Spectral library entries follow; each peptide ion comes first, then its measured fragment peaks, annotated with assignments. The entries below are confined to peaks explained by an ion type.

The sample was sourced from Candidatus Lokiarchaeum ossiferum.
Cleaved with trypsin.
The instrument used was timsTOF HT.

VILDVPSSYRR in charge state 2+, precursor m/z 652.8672
[432.74, 100] = y7 2+; [441.27, 71] = b4; [765.40, 57] = y6; [644.36, 48] = parent-NH3 2+
[748.38, 31] = y6-NH3; [979.49, 21] = y8; [546.79, 20] = y9 2+; [581.32, 19] = y4
[342.20, 17] = int ILD; [1075.55, 15] = y9-NH3; [643.86, 14] = parent-H2O 2+; [591.29, 12] = int PSSYR
[1093.58, 10] = y9 iso1; [1092.57, 10] = y9; [213.16, 9] = b2
Match confidence: 99%

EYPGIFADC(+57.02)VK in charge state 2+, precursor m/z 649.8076
[503.76, 100] = y9 2+; [1006.51, 32] = y9; [909.44, 24] = y8; [293.11, 13] = b2
[853.43, 9] = y7 iso1; [585.29, 8] = y10 2+; [852.42, 8] = y7; [576.29, 7] = y10-H2O 2+
[406.21, 7] = y3; [739.34, 6] = y6; [592.27, 6] = y5; [265.11, 5] = a2
[689.33, 4] = b6-H2O; [415.24, 4] = int PGIF
Match confidence: 99%

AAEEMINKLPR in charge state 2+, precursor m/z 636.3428
[627.40, 100] = y5; [740.48, 86] = y6; [556.29, 57] = y9-H2O 2+; [1000.50, 38] = b9
[390.13, 36] = int EEM; [401.16, 31] = b4; [565.32, 31] = y9 2+; [627.83, 30] = parent-NH3 2+
[723.45, 29] = y6-NH3; [532.20, 25] = b5; [617.30, 22] = a6; [600.83, 21] = y10 2+
[887.42, 21] = b8; [983.50, 20] = b9-NH3; [1000.56, 16] = y8; [645.28, 15] = b6
[871.51, 14] = y7; [385.25, 13] = y3
Match confidence: 99%